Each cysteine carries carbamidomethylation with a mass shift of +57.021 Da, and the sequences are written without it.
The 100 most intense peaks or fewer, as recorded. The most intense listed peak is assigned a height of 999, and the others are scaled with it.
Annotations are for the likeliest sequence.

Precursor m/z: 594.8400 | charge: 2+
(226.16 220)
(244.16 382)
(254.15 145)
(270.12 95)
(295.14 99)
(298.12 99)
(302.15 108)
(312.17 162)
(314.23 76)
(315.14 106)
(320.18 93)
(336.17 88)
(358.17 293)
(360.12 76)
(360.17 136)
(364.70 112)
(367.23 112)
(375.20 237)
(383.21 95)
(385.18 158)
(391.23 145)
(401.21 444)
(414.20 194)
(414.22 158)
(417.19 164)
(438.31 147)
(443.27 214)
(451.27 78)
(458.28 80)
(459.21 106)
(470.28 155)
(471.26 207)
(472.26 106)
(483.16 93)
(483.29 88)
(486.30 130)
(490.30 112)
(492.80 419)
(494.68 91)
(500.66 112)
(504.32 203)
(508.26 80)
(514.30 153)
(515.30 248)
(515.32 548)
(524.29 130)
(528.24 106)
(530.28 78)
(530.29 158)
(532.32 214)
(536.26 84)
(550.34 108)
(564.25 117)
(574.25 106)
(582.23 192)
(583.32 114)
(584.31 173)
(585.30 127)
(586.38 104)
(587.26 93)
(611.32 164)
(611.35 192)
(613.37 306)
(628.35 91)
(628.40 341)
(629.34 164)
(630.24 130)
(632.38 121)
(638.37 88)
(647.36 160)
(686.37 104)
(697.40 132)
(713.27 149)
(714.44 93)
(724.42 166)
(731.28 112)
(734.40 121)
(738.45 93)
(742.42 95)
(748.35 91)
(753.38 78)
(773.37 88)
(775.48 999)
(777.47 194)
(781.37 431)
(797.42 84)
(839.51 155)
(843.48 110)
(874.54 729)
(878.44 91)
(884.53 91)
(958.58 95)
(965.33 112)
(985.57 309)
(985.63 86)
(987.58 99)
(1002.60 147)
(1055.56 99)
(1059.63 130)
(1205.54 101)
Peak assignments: 244.16 is y2+, 298.12 is b2-NH3+, 315.14 is b2+, 375.20 is internal QVF, 414.22 is b3+, 492.80 is y9-H2O++, 515.32 is y5+, 628.40 is y6+, 775.48 is y7+, 874.54 is y8+, 985.57 is y9-NH3+, 1002.60 is y9+
Call: WQVFLGTIPK (99%)
PTMs: none
Molecular formula: C59H89N13O13
Calculated monoisotopic mass: 1187.6703 Da
Precursor mass error: -4.1 ppm
Bond coverage: 6 of 9
Precursor neutral mass: 1187.665 Da
Stretches of unproven order: G6-I8, P9-K10

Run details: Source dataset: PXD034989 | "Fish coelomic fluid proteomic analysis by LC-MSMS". Digestion enzyme: trypsin. Spectrometer: timsTOF Pro.